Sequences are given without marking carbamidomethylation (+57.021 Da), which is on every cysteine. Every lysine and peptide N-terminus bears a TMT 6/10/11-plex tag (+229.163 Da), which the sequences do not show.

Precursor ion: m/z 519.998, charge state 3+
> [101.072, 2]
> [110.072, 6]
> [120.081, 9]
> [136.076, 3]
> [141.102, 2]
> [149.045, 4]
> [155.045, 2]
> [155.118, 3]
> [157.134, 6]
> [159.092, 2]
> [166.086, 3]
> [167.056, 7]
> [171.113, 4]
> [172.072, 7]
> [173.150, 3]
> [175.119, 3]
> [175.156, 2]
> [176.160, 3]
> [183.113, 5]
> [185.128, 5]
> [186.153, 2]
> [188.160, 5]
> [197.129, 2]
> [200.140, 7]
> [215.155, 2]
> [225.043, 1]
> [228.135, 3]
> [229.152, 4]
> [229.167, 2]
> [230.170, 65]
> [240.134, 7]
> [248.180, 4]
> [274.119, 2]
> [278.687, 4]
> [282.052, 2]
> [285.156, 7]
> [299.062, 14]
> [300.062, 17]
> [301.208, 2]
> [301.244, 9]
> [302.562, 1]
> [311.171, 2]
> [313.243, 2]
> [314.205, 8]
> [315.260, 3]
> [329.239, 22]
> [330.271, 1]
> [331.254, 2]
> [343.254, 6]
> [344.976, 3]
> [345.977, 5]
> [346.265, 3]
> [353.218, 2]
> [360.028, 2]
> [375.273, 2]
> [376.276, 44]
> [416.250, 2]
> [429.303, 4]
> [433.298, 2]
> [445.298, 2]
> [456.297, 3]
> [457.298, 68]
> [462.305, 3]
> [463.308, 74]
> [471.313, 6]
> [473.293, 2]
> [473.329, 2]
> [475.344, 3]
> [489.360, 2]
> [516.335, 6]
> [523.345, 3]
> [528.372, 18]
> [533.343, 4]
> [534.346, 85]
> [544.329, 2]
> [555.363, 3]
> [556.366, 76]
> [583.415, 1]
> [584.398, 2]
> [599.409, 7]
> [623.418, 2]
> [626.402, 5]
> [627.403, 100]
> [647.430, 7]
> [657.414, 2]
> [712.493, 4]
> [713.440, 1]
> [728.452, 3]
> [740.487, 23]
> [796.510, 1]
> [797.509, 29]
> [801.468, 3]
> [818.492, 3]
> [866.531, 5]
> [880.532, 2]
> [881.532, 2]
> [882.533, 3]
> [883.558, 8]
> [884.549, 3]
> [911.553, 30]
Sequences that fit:
* VQVALGNIASK (0.99)
Mods: only the fixed ones
Monoisotopic mass: 1556.9656 Da
Bonds covered: 10 of 10
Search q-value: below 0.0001
From protein: Dynactin subunit 3 (Dctn3, Q9Z0Y1)
Residues: 40-50
Organism: Mus musculus
Annotated peaks: 627.40 [b4], 534.35 [y3], 556.37 [b3], 463.31 [y2], 457.30 [b2], 230.17 [intact tag], 376.28 [y1], 911.55 [b7], 797.51 [b6], 740.49 [b5], 329.24 [b1], 528.37 [a3], 301.24 [a1], 883.56 [a7], 200.14 [QV-28 internal], 172.07 [GN internal], 647.43 [y4], 285.16 [LGN internal], 599.41 [a4], 516.34 [y3-18], 157.13 [AL-28 internal], 185.13 [AL internal], 171.11 [VA internal], 712.49 [a5], 429.30 [a2], 228.14 [QV internal], 801.47 [y6-17], 818.49 [y6], 101.07 [imm(Q)], 445.30 [y2-18]

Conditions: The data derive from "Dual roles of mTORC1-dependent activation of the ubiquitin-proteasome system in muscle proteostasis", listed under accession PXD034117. The sample comes from Mus musculus. The enzyme used for digestion was trypsin. These spectra were measured on Q Exactive HF.